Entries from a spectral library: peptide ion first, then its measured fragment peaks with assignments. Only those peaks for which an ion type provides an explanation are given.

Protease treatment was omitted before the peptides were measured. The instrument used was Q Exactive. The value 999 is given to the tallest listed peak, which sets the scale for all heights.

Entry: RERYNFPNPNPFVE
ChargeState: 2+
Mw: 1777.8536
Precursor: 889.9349
mz: [212.103,217.134,245.129,286.152,491.250,587.791,588.295,636.301,644.814,693.339,766.875,849.398,881.424,913.445,1271.594]
intensity: [484,147,584,136,510,119,370,712,999,324,775,693,949,161,488]
ann: ["internal PN","internal FP-28","internal FP","b2","y4","b9^2+","b4-17","b10-17^2+","b10^2+","b11^2+","b12^2+","b6-17","parent-17^2+","y8","b10-17"]
Confidence: 98%